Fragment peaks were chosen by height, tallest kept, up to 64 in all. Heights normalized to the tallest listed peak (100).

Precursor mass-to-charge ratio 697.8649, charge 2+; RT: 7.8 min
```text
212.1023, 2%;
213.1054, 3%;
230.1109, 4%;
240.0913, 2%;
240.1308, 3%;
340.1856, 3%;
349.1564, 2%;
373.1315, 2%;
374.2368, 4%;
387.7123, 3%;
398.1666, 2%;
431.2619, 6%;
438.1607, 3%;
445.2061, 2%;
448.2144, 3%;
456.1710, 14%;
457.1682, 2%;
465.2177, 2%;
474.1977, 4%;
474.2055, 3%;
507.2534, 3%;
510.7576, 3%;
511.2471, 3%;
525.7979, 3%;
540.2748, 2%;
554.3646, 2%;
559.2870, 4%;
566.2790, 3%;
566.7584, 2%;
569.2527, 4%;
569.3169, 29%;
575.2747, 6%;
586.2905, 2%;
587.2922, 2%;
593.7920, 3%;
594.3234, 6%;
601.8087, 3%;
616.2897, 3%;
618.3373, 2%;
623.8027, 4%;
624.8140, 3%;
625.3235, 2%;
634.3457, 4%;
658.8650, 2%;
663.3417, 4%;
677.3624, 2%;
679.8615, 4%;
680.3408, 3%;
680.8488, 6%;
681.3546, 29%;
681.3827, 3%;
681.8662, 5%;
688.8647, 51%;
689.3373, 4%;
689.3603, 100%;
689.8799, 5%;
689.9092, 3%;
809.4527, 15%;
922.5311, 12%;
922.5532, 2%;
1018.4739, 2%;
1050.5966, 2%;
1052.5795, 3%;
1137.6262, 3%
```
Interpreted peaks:
374.24,y3 +QVK
431.26,y4 +G
594.32,y5 +Y
681.35,y6 +S
809.45,y7 +K
922.53,y8 +I
1050.60,y9 +Q
525.80,y9++
1137.63,y10 +S
569.32,y10++
586.29,b5
511.25,b9++
575.27,b10++ +Q
624.81,b11++ +V
663.34,y6-H2O
625.32,y11-NH3++
456.17,b4-NH3
569.25,b5-NH3
566.28,b10-H2O++
566.76,b10-NH3++
616.29,b11-NH3++
230.11,a2
688.86,precursor-H2O++
689.36,precursor-NH3++
First choice: QESQIKSYGQVK
P(correct): 0.99
Modifications: none | Elemental formula: C60H99N17O21 | Calculated mass: 1393.7201 Da | Explained intensity: 72% | Backbone bonds with an ion: 10 of 11 | Order not shown by the fragments: Q1-E2

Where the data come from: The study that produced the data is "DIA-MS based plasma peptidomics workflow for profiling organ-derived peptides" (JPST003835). Sample species: Mus musculus. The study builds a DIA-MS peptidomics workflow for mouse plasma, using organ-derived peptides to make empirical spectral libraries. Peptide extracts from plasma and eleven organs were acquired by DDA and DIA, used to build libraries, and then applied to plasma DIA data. Recorded for this sample: material: muscle; extract: endogenous peptide extract. Data were acquired on peptides that had not been treated with a protease. MS instrument: timsTOF HT.